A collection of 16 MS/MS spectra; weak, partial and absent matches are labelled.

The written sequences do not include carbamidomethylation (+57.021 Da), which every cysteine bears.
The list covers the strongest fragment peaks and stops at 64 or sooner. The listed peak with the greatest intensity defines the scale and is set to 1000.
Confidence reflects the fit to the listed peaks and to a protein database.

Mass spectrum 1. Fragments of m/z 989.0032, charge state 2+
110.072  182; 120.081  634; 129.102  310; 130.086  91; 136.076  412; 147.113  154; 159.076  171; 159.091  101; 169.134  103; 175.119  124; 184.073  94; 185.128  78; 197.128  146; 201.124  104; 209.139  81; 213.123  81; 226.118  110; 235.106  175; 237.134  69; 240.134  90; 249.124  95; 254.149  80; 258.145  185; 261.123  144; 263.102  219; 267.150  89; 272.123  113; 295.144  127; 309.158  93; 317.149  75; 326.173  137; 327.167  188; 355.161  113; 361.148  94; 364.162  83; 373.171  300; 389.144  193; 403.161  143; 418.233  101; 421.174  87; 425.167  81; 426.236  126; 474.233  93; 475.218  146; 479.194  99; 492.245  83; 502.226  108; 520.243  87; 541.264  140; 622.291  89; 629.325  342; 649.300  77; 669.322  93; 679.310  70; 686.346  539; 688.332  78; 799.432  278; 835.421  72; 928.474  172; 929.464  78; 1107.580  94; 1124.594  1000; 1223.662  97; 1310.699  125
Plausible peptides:
1. TGVDFFSVPVELGPNGAE[Methyl]K, probable, 85%
Mods: methylation on E18
Peak annotations: 147.113 y1, 418.233 y4, 629.325 y6, 686.346 y7, 799.432 y8, 928.474 y9, 1124.594 y11, 1223.662 y12, 1310.699 y13, 159.076 b2, 258.145 b3, 373.171 b4, 520.243 b5, 129.102 y1-H2O, 130.086 y1-NH3, 669.322 y7-NH3, 929.464 y18-H2O++, 240.134 b3-H2O, 355.161 b4-H2O, 502.226 b5-H2O, 649.300 b6-H2O, 492.245 a5, 169.134 int(VP-CO), 197.128 int(VP), 235.106 int(FS), 263.102 int(DF), 267.150 int(FF-CO), 272.123 int(GVD), 295.144 int(FF), 326.173 int(PVE), 120.081 Imm-F

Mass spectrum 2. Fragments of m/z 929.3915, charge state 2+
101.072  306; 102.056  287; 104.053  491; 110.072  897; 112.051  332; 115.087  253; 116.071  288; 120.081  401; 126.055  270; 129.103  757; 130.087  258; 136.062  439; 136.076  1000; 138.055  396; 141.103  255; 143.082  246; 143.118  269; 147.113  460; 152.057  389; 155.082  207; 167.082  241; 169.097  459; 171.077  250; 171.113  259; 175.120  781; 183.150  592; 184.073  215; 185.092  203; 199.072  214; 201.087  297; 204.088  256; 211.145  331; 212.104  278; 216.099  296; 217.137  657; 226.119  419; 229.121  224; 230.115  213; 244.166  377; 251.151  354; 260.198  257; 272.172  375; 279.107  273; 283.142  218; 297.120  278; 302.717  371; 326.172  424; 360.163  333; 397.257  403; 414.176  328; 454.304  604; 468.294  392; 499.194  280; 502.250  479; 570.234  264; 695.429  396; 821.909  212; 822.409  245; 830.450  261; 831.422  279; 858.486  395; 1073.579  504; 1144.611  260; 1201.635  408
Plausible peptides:
1. S[Phospho]GT[Phospho]SYGAGSAYGGIAHLK via the M+1 peak, outside chance, 30%
2. S[Phospho]GTS[Phospho]YGAGSAYGGIAHLK via the M+1 peak, outside chance, 25%
3. SGT[Phospho]S[Phospho]YGAGSAYGGIAHLK via the M+1 peak, outside chance, 20%
4. S[Phospho]GTSY[Phospho]GAGSAYGGIAHLK via the M+1 peak, outside chance, 10%
Localization is not certain.
Peak annotations (first sequence): 147.113 y1, 260.198 y2, 397.257 y3, 468.294 y4, 695.429 y7, 858.486 y8, 1073.579 y11, 1144.611 y12, 1201.635 y13, 129.103 y1-H2O, 130.087 y1-NH3, 216.099 int(AGS), 110.072 Imm-H, 136.076 Imm-Y

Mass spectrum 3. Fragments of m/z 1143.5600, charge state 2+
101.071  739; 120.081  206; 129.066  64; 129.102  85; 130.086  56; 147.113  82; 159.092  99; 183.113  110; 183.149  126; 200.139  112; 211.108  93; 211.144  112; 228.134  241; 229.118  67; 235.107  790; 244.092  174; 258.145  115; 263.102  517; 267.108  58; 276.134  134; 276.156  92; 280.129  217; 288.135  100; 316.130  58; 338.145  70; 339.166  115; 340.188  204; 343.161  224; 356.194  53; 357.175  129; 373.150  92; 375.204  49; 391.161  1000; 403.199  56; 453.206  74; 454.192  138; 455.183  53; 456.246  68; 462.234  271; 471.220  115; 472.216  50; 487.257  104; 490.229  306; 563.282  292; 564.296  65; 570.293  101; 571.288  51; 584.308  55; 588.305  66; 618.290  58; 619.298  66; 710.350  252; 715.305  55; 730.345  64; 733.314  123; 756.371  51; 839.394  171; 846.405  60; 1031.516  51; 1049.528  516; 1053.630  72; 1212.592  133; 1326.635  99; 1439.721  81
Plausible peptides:
1. DFQVQDIINYPIEFTWEK via the M+1 peak, secure, 99%
Mods: none
Peak annotations: 147.113 y1, 276.156 y2, 462.234 y3, 563.282 y4, 710.350 y5, 839.394 y6, 1049.528 y8, 1212.592 y9, 1326.635 y10, 1439.721 y11, 263.102 b2, 391.161 b3, 490.229 b4, 618.290 b5, 733.314 b6, 846.405 b7, 129.102 y1-H2O, 130.086 y1-NH3, 258.145 y2-H2O, 1031.516 y8-H2O, 373.150 b3-H2O, 472.216 b4-H2O, 715.305 b6-H2O, 235.107 a2, 183.149 int(PI-CO), 200.139 int(QV-CO), 211.144 int(PI), 228.134 int(QV), 229.118 int(DI), 244.092 int(QD), 276.134 int(FQ), 288.135 int(TW), 316.130 int(WE), 340.188 int(PIE), 343.161 int(VQD), 356.194 int(QVQ), 357.175 int(QDI), 375.204 int(FQV), 456.246 int(VQDI), 471.220 int(QVQD), 487.257 int(PIEF), 588.305 int(PIEFT), 101.071 Imm-Q, 120.081 Imm-F, 159.092 Imm-W, 619.298 b5 isotope

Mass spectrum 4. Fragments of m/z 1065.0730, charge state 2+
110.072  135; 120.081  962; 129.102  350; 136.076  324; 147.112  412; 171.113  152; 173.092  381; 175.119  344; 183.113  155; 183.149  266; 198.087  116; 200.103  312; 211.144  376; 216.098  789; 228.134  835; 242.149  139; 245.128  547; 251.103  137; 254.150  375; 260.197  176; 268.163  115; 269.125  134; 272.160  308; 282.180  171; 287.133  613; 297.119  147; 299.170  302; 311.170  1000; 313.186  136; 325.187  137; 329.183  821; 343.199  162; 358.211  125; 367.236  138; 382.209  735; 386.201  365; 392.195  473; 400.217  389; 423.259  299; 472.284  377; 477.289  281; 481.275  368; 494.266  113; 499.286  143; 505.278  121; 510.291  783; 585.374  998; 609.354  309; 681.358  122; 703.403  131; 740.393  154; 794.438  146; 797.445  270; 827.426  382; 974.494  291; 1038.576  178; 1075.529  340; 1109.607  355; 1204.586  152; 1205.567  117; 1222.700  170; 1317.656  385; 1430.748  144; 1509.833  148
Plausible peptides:
1. LNTAVAQLLETFSMVSYLK via the M+1 peak, secure, 98%
Mods: none
Peak annotations: 147.112 y1, 260.197 y2, 423.259 y3, 510.291 y4, 609.354 y5, 740.393 y6, 827.426 y7, 974.494 y8, 1075.529 y9, 1204.586 y10, 1317.656 y11, 1430.748 y12, 228.134 b2, 329.183 b3, 400.217 b4, 499.286 b5, 129.102 y1-H2O, 311.170 b3-H2O, 382.209 b4-H2O, 481.275 b5-H2O, 681.358 b7-NH3, 794.438 b8-NH3, 171.113 int(AV), 173.092 int(TA), 198.087 int(NT-H2O), 200.103 int(AQ), 216.098 int(NT), 242.149 int(QL), 251.103 int(SY), 254.150 int(TAV-H2O), 269.125 int(NTA-H2O), 272.160 int(TAV), 287.133 int(NTA), 299.170 int(VAQ), 313.186 int(AQL), 386.201 int(NTAV), 120.081 Imm-F, 136.076 Imm-Y

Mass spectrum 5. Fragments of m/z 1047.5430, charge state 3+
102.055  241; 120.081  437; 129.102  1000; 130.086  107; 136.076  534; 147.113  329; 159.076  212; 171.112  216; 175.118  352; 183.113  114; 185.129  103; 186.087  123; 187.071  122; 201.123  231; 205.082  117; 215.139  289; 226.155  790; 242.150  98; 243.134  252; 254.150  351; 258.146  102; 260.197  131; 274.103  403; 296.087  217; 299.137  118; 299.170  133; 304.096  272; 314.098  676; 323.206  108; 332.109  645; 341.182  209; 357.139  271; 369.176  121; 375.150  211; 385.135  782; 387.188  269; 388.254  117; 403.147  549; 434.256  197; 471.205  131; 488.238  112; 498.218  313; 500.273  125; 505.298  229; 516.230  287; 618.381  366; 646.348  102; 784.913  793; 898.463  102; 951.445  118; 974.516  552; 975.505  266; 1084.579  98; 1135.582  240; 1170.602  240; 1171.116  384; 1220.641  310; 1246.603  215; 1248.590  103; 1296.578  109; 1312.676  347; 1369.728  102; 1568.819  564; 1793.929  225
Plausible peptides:
1. ESDALGQVATFN[Deamidated]LPKPPKSPEEADLASSLK, favoured, 75%
Peak annotations: 147.113 y1, 260.197 y2, 434.256 y4, 505.298 y5, 618.381 y6, 1246.603 y12, 1568.819 y15, 784.913 y15++, 1135.582 y21++, 1171.116 y22++, 1220.641 y23++, 1369.728 y26++, 332.109 b3, 403.147 b4, 516.230 b5, 129.102 y1-H2O, 130.086 y1-NH3, 314.098 b3-H2O, 385.135 b4-H2O, 498.218 b5-H2O, 102.055 a1, 375.150 a4, 488.238 a5, 159.076 int(AS), 171.112 int(LG), 183.113 int(SL-H2O), 185.129 int(AL), 186.087 int(GQ), 187.071 int(DA), 201.123 int(SL), 226.155 int(PK), 242.150 int(ALG), 274.103 int(SDA), 299.170 int(LGQ), 323.206 int(PKP), 387.188 int(SDAL), 120.081 Imm-F

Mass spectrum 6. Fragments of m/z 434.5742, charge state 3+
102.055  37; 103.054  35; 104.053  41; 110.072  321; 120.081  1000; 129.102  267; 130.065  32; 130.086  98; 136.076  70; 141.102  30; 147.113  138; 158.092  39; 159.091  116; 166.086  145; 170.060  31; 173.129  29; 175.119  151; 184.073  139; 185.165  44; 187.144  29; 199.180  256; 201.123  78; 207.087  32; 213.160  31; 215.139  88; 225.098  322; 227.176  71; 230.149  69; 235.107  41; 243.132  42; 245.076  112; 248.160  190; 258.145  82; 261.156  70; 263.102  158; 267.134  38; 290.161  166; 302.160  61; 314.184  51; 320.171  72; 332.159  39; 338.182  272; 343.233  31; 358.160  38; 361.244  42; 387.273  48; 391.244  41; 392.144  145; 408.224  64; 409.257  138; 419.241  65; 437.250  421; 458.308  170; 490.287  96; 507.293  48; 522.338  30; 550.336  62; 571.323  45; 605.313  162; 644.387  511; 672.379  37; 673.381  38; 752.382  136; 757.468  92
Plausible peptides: unidentified

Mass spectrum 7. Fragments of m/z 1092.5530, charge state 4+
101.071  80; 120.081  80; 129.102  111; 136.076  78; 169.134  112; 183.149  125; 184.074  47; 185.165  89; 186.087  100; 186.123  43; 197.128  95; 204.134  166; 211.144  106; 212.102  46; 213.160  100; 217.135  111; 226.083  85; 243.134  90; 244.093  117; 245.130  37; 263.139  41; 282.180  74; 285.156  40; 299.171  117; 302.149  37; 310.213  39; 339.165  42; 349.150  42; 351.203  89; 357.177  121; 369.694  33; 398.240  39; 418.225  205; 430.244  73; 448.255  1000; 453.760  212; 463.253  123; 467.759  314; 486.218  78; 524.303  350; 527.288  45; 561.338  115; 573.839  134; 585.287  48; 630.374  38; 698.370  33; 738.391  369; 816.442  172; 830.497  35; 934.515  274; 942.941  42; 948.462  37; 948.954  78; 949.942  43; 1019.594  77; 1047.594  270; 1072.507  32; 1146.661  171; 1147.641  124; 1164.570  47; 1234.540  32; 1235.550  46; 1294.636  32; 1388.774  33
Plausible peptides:
1. AAIRDPNPVIVLENELMYGQVFPM[Oxidation]SEAAQKDDFVIPFGK via the M+2 peak, uncertain, 40%
2. AAIRDPNPVIVLENELMYGQVFPM[Oxidation]SEAAQ[Deamidated]KDDFVIPFGK via the M+1 peak, outside chance, 30%
3. AAIRDPNPVIVLENELMYGQ[Deamidated]VFPM[Oxidation]SEAAQKDDFVIPFGK via the M+1 peak, outside chance, 15%
Either deamidation, or the instrument picked a heavier isotope.
Peak annotations (first sequence): 204.134 y2, 351.203 y3, 448.255 y4, 561.338 y5, 948.462 y17++, 527.288 b5, 738.391 b7, 369.694 b7++, 418.225 b8++, 934.515 b9, 467.759 b9++, 1047.594 b10, 524.303 b10++, 1146.661 b11, 573.839 b11++, 630.374 b12++, 1388.774 b13, 816.442 b15++, 129.102 y1-H2O, 186.123 y2-H2O, 430.244 y4-H2O, 1019.594 a10, 169.134 int(PV-CO), 183.149 int(IP-CO), 185.165 int(VI-CO), 186.087 int(GQ), 197.128 int(PV), 211.144 int(IP), 212.102 int(PN), 213.160 int(VI), 217.135 int(LM-CO), 226.083 int(EN-H2O), 243.134 int(LE), 244.093 int(EN), 245.130 int(LM), 285.156 int(GQV), 302.149 int(PFG), 310.213 int(PVI), 339.165 int(LEN-H2O), 349.150 int(YGQ), 357.177 int(LEN), 486.218 int(LENE), 101.071 Imm-Q, 120.081 Imm-F, 136.076 Imm-Y

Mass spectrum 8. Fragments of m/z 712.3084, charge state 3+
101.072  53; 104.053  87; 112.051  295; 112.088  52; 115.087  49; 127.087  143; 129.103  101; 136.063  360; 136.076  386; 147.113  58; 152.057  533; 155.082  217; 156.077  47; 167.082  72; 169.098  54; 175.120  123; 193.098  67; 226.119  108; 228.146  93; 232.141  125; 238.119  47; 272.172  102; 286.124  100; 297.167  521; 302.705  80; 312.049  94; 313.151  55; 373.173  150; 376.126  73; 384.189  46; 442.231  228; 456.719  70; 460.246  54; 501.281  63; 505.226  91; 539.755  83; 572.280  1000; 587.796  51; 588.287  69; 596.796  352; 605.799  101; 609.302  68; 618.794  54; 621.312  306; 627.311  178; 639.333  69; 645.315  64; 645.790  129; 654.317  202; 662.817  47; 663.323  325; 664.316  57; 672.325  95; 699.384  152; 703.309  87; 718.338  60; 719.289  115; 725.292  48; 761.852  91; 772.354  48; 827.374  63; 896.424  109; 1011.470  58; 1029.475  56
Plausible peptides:
1. APSQPQYSGSGAGGYGGAPS[Phospho]EK via the M+2 peak, favoured, 65%
2. APSQPQYSGSGAGGY[Phospho]GGAPSEK via the M+2 peak, outside chance, 10%
Localization is not certain.
Peak annotations (first sequence): 147.113 y1, 725.292 y7, 169.098 b2, 384.189 b4, 609.302 b6, 129.103 y1-H2O, 442.231 y4-H3PO4, 627.311 y7-H3PO4, 238.119 b3-H2O, 101.072 Imm-Q, 136.076 Imm-Y

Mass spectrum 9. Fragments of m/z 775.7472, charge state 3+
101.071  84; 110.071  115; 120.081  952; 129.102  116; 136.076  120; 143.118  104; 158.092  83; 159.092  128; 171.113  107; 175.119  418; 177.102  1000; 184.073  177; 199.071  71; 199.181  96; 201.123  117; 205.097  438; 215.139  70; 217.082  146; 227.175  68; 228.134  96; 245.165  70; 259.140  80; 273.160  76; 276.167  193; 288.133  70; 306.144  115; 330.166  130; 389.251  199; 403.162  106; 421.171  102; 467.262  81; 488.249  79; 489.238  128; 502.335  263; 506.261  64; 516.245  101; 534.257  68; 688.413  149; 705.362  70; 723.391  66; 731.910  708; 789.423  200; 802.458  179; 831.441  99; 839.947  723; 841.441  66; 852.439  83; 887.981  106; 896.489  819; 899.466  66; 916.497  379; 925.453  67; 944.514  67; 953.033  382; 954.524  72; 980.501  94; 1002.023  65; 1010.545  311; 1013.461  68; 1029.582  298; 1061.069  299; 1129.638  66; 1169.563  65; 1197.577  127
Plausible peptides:
1. GFTDLLTDAGLAVLNNWLLTR with a sodium ion in place of a proton (+21.982 Da) (unlocalised), probable, 90%
Peak annotations: 175.119 y1, 276.167 y2, 389.251 y3, 502.335 y4, 688.413 y5, 802.458 y6, 916.497 y7, 1029.582 y8, 789.423 y14++, 839.947 y15++, 896.489 y16++, 953.033 y17++, 1010.545 y18++, 1061.069 y19++, 205.097 b2, 306.144 b3, 421.171 b4, 534.257 b5, 1013.461 b10, 1197.577 b12, 158.092 y1-NH3, 259.140 y2-NH3, 899.466 y7-NH3, 831.441 y15-NH3++, 887.981 y16-NH3++, 944.514 y17-NH3++, 1002.023 y18-NH3++, 288.133 b3-H2O, 403.162 b4-H2O, 516.245 b5-H2O, 177.102 a2, 506.261 a5, 143.118 int(GL-CO), 171.113 int(GL), 199.071 int(TD-H2O), 199.181 int(LL-CO), 215.139 int(LT), 217.082 int(TD), 227.175 int(LL), 228.134 int(LN), 330.166 int(TDL), 120.081 Imm-F, 159.092 Imm-W

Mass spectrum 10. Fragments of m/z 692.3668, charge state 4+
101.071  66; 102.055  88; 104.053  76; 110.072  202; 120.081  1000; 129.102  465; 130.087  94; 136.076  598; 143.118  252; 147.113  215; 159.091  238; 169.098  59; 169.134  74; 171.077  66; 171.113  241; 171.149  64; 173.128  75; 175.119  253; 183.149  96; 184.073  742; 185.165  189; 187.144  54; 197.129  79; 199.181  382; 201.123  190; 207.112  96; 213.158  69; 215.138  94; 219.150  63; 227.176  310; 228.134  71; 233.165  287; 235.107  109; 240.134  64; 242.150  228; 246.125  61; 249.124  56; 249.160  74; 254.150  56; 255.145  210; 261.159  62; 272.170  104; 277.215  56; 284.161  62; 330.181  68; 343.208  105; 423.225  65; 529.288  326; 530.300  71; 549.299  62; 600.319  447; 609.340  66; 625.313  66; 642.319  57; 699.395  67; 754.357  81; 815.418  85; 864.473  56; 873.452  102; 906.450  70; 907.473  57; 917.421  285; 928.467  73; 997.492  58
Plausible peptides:
1. LLLSFATCILESFVNKNDVAWAPR via the M+2 peak, probable, 85%
Mods: only the fixed ones
Peak annotations: 175.119 y1, 272.170 y2, 343.208 y3, 529.288 y4, 600.319 y5, 699.395 y6, 928.467 y8, 873.452 y15++, 227.176 b2, 255.145 y2-NH3, 199.181 a2, 102.055 Imm-E, 120.081 Imm-F, 159.091 Imm-W

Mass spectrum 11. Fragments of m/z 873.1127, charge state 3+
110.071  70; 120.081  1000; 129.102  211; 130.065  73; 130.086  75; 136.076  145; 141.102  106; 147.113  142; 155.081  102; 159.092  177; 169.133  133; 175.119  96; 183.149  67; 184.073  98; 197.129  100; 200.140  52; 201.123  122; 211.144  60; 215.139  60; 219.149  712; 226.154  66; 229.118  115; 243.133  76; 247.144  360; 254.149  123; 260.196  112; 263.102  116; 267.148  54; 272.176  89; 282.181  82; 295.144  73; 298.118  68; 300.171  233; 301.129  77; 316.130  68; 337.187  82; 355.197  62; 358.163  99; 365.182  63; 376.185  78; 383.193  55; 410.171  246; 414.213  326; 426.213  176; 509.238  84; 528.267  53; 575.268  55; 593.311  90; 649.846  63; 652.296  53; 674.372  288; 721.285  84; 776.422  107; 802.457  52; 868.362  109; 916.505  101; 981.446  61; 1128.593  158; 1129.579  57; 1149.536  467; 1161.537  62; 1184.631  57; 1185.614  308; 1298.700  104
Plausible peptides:
1. VFFDLEWEGPVLGPN[Deamidated]NKPTSEIK, probable, 90%
2. VFFDLEWEGPVLGPNN[Deamidated]KPTSEIK, outside chance, 10%
Localization is not certain.
Mods: deamidation on N15
Peak annotations (first sequence): 147.113 y1, 260.196 y2, 674.372 y6, 802.457 y7, 916.505 y8, 1128.593 y10, 1185.614 y11, 593.311 y11++, 1298.700 y12, 649.846 y12++, 776.422 y15++, 247.144 b2, 509.238 b4, 129.102 y1-H2O, 130.086 y1-NH3, 219.149 a2, 155.081 int(GP), 169.133 int(PV-CO), 197.129 int(PV), 201.123 int(DL-CO), 215.139 int(LE-CO), 226.154 int(KP), 229.118 int(DL), 243.133 int(LE), 254.149 int(GPV), 263.102 int(FD), 267.148 int(FF-CO), 295.144 int(FF), 298.118 int(EW-H2O), 316.130 int(EW), 358.163 int(DLE), 376.185 int(FDL), 383.193 int(EGPV), 410.171 int(FFD), 528.267 int(PTSEI), 120.081 Imm-F, 159.092 Imm-W

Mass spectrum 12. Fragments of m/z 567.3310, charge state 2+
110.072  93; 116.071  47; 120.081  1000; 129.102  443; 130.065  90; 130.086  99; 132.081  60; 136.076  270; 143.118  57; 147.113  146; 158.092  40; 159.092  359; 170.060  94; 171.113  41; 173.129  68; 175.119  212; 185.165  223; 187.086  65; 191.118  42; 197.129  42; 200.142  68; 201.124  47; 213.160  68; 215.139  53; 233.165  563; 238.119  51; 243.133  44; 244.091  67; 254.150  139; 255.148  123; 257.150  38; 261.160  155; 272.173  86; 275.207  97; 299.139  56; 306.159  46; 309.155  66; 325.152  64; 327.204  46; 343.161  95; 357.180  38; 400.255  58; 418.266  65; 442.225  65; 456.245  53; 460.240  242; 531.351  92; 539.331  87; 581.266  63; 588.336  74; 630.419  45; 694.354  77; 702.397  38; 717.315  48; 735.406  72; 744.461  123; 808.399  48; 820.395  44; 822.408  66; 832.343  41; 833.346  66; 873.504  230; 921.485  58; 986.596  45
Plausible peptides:
1. FLENVLE[Methyl]KK, probable, 90%
Mods: methylation on E7
Peak annotations: 147.113 y1, 275.207 y2, 418.266 y3, 531.351 y4, 630.419 y5, 744.461 y6, 873.504 y7, 986.596 y8, 261.160 b2, 129.102 y1-H2O, 130.086 y1-NH3, 400.255 y3-H2O, 233.165 a2, 325.152 int(ENV-H2O), 327.204 int(NVL), 343.161 int(ENV), 357.180 int(LEN), 456.245 int(LENV), 120.081 Imm-F

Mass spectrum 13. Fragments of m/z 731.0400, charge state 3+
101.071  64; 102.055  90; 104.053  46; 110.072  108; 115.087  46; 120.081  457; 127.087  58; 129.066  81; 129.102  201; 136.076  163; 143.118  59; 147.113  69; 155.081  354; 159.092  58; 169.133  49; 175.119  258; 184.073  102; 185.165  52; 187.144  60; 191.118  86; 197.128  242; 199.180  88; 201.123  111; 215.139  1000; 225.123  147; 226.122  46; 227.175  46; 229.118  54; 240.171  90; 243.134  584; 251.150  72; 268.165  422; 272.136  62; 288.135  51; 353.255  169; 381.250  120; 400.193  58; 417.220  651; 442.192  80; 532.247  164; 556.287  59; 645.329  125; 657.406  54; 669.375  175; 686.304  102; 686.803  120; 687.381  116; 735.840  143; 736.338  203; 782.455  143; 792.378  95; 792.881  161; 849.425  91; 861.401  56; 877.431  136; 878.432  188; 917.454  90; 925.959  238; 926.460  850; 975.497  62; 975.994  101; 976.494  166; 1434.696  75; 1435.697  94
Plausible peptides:
1. EIVPGLIVGGMELSEIDGANR and a sodium ion in place of a proton (+21.982 Da), position not fixed by the fragments, uncertain, 40%
Peak annotations: 175.119 y1, 417.220 y4, 532.247 y5, 645.329 y6, 861.401 y8, 243.134 b2, 272.136 y2-NH3, 400.193 y4-NH3, 225.123 b2-H2O, 102.055 a1, 215.139 a2, 268.165 int(PGL), 381.250 int(PGLI), 104.053 Imm-M

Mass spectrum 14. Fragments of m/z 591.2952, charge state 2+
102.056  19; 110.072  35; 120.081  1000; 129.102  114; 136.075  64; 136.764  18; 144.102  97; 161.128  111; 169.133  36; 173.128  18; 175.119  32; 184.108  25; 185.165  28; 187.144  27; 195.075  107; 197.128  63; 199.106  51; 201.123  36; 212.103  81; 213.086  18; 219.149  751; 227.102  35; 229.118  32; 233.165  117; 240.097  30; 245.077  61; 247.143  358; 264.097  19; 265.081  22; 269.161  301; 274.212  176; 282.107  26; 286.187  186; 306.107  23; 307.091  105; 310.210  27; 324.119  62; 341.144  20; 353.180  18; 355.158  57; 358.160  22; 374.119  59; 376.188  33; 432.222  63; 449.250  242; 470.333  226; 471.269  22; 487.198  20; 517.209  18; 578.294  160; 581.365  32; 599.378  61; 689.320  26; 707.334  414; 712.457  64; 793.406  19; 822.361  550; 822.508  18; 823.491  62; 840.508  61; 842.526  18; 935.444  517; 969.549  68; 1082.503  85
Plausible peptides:
1. VFIDEEYPR[Methyl], favoured, 70%
Peak annotations: 286.187 y2, 449.250 y3, 578.294 y4, 707.334 y5, 822.361 y6, 935.444 y7, 1082.503 y8, 247.143 b2, 269.161 y2-NH3, 432.222 y3-NH3, 689.320 y5-H2O, 219.149 a2, 201.123 int(ID-CO), 229.118 int(ID), 245.077 int(DE), 358.160 int(IDE), 374.119 int(DEE), 376.188 int(FID), 102.056 Imm-E, 120.081 Imm-F, 136.075 Imm-Y

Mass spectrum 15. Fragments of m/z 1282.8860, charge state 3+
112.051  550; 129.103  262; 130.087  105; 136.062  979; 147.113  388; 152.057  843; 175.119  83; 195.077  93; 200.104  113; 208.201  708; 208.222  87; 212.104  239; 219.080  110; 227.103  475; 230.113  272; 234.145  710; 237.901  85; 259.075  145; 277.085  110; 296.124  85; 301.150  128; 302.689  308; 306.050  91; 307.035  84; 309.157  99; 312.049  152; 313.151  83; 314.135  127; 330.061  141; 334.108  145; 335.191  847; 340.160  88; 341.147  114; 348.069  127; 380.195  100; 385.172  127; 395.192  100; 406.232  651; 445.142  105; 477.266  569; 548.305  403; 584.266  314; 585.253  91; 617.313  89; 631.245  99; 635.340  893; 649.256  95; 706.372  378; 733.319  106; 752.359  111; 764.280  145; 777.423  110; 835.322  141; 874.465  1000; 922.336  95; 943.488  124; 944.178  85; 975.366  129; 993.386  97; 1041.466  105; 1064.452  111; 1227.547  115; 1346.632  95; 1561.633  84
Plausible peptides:
1. SDVEM[Oxidation]ADASAAQTPAPESAAQTQQTDDAS[Phospho]PAASAAATSK via the M+2 peak, probable, 85%
Mods: oxidation on M5 and phosphorylation on S29
Peak annotations: 147.113 y1, 234.145 y2, 335.191 y3, 406.232 y4, 477.266 y5, 548.305 y6, 635.340 y7, 706.372 y8, 777.423 y9, 874.465 y10, 1041.466 y11, 1227.547 y13, 649.256 b6, 764.280 b7, 835.322 b8, 922.336 b9, 993.386 b10, 129.103 y1-H2O, 130.087 y1-NH3, 617.313 y7-H2O, 943.488 y11-H3PO4, 585.253 b6-CH4SO, 631.245 b6-H2O, 975.366 b10-H2O, 200.104 int(AQ), 212.104 int(QT-H2O), 219.080 int(M[Oxidation]A), 227.103 int(PE), 230.113 int(QT), 259.075 int(EM[Oxidation]-H2O), 277.085 int(EM[Oxidation]), 296.124 int(PES-H2O), 301.150 int(AQT), 314.135 int(PES), 334.108 int(M[Oxidation]AD), 385.172 int(APES), 395.192 int(PAPE), 584.266 int(PESAAQ)

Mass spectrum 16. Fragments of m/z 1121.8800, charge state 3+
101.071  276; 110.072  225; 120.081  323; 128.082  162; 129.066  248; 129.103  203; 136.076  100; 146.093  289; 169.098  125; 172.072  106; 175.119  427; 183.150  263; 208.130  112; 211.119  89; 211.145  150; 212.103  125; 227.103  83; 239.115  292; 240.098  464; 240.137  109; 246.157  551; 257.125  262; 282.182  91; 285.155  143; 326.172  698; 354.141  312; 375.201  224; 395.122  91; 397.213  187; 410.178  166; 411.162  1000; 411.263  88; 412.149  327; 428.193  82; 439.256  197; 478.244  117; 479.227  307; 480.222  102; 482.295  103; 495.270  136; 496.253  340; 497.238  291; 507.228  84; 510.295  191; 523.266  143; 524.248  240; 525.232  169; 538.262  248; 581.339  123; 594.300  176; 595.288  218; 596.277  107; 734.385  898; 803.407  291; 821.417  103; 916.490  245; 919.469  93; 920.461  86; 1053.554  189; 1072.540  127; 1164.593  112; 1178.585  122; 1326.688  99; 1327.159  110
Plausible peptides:
1. QQNGIAPLDLAAGSFGVSQDLQHLS[Phospho]PVYEAR via the M+2 peak, favoured, 80%
2. QQNGIAPLDLAAGSFGVSQ[Deamidated]DLQHLS[Phospho]PVYEAR via the M+1 peak, outside chance, 5%
Either deamidation, or the instrument picked a heavier isotope.
Peak annotations (first sequence): 175.119 y1, 246.157 y2, 375.201 y3, 538.262 y4, 734.385 y6, 1327.159 y24++, 257.125 b2, 428.193 b4, 803.407 y7-H3PO4, 916.490 y8-H3PO4, 1053.554 y9-H3PO4, 1326.688 y25-H3PO4++, 239.115 b2-H2O, 240.098 b2-NH3, 354.141 b3-NH3, 410.178 b4-H2O, 411.162 b4-NH3, 523.266 b5-H2O, 524.248 b5-NH3, 594.300 b6-H2O, 595.288 b6-NH3, 919.469 b9-H2O, 920.461 b9-NH3, 101.071 a1, 129.066 int(AG), 169.098 int(AP), 172.072 int(NG), 183.150 int(PL-CO), 211.145 int(PL), 282.182 int(IAP), 285.155 int(NGI), 326.172 int(PLD), 439.256 int(PLDL), 510.295 int(PLDLA), 110.072 Imm-H, 120.081 Imm-F, 136.076 Imm-Y

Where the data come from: Organism(s): Neurospora crassa. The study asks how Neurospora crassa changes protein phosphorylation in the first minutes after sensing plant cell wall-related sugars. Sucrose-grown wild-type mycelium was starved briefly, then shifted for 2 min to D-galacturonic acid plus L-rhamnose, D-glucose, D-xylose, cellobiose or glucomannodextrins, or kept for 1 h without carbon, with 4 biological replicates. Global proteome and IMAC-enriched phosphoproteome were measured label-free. Digestion enzyme: trypsin. Instrument | Q Exactive.